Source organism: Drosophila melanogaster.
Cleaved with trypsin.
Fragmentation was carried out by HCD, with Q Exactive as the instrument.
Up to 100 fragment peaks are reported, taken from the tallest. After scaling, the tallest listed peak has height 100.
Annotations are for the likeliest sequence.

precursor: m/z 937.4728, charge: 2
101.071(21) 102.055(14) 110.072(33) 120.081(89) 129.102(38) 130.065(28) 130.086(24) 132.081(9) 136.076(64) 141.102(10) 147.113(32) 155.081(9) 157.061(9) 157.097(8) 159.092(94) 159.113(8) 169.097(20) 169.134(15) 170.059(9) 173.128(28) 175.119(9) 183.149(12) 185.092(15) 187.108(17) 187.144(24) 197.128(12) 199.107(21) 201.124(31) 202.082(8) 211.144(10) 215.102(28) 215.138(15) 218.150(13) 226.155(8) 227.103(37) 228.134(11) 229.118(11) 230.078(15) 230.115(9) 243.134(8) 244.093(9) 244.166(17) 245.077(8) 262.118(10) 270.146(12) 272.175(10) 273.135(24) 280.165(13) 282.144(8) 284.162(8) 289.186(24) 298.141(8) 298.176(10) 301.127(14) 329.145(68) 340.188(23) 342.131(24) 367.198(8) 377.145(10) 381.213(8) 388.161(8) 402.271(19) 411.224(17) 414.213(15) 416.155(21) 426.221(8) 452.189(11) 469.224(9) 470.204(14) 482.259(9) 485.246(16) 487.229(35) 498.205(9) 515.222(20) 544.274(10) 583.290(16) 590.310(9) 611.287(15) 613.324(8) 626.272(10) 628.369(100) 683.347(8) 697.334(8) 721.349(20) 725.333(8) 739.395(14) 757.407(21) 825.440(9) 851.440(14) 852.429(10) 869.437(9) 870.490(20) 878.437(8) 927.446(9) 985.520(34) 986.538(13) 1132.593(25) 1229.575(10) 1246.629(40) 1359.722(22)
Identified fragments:
mz,ion
147.113,y1 +K
218.150,y2 +A
289.186,y3 +A
402.271,y4 +L
628.369,y6 +PE
757.407,y7 +E
870.490,y8 +I
985.520,y9 +D
1132.593,y10 +F
1246.629,y11 +N
1359.722,y12 +L
215.102,b2 +VD
329.145,b3 +N
515.222,b4 +W
129.102,y1-H2O
130.086,y1-NH3
201.124,y2-NH3
739.395,y7-H2O
498.205,b4-NH3
611.287,b5-NH3
725.333,b6-NH3
187.108,a2
487.229,a4
199.107,internal-EP-CO
202.082,internal-DN-CO
215.138,internal-IE-CO
227.103,internal-EP
228.134,internal-LN
229.118,internal-DI
230.078,internal-DN
243.134,internal-IE
262.118,internal-NF
273.135,internal-NW-CO
301.127,internal-NW
340.188,internal-IEP
377.145,internal-NFD
411.224,internal-PELA
414.213,internal-NWL
416.155,internal-DNW
482.259,internal-PELAA
102.055,E immonium
120.081,F immonium
159.092,W immonium
Proposed sequence: VDNWLNFDIEPELAAK
Probability correct: 99%
Mods: none; Calculated mass: 1872.9258 Da; Matched intensity: 60%; Bond coverage: 13 of 15; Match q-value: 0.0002; From protein: Dosage compensation regulator mle (mle, P24785); Residues: 1092-1107; Organism: Drosophila melanogaster; Precursor neutral mass: 1872.931 Da; Order taken from the database: V1-D2, P11-E12